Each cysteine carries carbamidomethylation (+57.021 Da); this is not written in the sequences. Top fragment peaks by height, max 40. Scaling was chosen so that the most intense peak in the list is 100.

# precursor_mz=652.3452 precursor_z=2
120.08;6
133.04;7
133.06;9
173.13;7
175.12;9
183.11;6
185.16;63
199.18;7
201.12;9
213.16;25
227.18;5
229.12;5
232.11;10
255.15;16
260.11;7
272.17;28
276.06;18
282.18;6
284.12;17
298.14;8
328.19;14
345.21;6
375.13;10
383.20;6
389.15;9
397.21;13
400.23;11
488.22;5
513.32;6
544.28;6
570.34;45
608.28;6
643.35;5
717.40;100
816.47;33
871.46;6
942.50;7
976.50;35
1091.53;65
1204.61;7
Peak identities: 717.40 -> y6+, 1091.53 -> y9+, 185.16 -> a2+, 570.34 -> y5+, 976.50 -> y8+, 816.47 -> y7+, 272.17 -> y2+, 213.16 -> b2+, 276.06 -> internal-DC, 255.15 -> y2-NH3+, 328.19 -> b3+, 400.23 -> y3+, 232.11 -> internal-CV-CO, 375.13 -> internal-DCV, 175.12 -> y1+, 389.15 -> internal-LDC, 201.12 -> internal-LD-CO, 133.04 -> imm C(cam), 260.11 -> internal-CV, 1204.61 -> y10+, 513.32 -> y4+, 120.08 -> imm F, 488.22 -> b4+, 229.12 -> internal-LD
Top hit: VLDCVFGLQPR [firm, 99%]
Mods: only the fixed ones
Chemical formula: C58H94N16O16S
Calculated mass: 1302.6754 Da
Precursor error: +0.3 ppm
Intensity explained: 82%
Backbone bonds with an ion: 10 of 10
Measured neutral mass: 1302.676 Da

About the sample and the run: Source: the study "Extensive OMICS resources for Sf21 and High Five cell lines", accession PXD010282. Species in the dataset: Spodoptera frugiperda and Trichoplusia ni. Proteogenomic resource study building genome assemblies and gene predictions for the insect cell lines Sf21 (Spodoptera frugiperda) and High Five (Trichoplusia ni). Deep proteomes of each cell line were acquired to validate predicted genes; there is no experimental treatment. Recorded for this sample: strain: Sf21; material: cells; extract: tryptic peptides, high pH reversed-phase prefractionated; method: MaxQuant Andromeda peak list, HCD FTMS. Enzyme: trypsin. Fragments with a clear isotope pattern were recalculated as singly charged ions.